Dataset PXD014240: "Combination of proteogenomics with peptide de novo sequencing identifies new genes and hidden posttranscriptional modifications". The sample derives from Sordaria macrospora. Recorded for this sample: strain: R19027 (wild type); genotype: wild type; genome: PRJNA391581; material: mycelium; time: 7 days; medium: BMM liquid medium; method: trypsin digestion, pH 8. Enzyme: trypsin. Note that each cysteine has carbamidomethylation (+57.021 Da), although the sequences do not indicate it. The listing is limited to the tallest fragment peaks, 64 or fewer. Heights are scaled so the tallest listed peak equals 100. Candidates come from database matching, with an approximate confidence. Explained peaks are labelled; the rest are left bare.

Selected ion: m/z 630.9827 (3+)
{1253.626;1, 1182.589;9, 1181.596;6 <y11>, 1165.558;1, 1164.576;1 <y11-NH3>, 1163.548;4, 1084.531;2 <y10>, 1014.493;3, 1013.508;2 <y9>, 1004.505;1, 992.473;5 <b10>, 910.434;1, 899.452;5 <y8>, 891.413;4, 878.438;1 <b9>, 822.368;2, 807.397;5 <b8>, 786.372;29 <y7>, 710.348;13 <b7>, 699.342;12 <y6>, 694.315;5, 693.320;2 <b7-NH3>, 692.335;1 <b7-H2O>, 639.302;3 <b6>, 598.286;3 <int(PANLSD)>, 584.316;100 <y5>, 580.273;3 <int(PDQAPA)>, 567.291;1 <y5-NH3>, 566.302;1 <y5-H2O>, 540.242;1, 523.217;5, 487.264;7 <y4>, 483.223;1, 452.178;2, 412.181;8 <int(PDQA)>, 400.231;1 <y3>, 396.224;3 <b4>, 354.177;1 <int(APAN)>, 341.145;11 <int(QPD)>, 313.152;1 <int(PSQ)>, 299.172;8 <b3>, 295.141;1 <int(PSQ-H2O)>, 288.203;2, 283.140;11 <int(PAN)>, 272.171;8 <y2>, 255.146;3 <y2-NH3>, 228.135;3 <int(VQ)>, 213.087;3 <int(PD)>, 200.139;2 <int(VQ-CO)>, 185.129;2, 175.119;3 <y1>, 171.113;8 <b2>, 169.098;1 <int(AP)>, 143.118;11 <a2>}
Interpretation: AVQPDQAPANLSDPSQPR, probability 0.99
Molecular formula: C79H127N25O29; Monoisotopic mass: 1889.9232 Da; Precursor error: +1.6 ppm; Explained intensity: 86%; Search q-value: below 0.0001; Species: Sordaria macrospora; Observed mass: 1889.926 Da